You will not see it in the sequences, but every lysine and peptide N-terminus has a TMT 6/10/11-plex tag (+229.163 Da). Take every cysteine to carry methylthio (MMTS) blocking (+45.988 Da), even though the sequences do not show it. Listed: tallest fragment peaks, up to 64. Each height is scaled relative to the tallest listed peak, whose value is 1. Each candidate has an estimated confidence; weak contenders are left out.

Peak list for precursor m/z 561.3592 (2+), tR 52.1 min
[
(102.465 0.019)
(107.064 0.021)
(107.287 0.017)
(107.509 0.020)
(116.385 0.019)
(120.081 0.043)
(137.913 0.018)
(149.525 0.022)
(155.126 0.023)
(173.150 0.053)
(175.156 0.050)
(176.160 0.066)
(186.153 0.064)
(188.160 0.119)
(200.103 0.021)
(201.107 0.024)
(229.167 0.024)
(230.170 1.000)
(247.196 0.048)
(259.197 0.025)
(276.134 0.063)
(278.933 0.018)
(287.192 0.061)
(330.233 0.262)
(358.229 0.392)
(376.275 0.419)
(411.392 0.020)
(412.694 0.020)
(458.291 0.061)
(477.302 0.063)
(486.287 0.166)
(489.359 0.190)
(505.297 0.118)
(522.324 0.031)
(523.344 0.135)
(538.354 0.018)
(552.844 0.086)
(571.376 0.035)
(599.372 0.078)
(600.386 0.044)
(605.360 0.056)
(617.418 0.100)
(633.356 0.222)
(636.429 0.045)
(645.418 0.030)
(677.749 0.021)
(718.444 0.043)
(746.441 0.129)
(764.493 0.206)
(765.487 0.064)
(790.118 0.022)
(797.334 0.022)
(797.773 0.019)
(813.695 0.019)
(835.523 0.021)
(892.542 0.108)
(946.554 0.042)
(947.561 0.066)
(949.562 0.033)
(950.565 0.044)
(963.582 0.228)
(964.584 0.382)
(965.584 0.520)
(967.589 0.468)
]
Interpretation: AGFAGLK
ID confidence: likely
Could also be: GAFAGLK (long shot)
Observed mass: 1120.704 Da
Ions assigned for the leading candidate:
376.28	y1
489.36	y2
617.42	y4
764.49	y5
358.23	b2
505.30	b3
633.36	b5
746.44	b6
600.39	y4-NH3
330.23	a2
477.30	a3
605.36	a5
718.44	a6
552.84	parent-NH3++
276.13	internal GFA
120.08	imm(F)
230.17	cleaved tag

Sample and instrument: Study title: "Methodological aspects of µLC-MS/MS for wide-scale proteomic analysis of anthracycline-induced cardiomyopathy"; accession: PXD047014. Species of origin: Oryctolagus cuniculus. Sample conditions: strain: New Zealand White; material: left ventricular myocardium; tmt channels: daunorubicin-treated and saline control, 3 animals each. Proteolytic enzyme: trypsin. Measured on Q Exactive (HCD).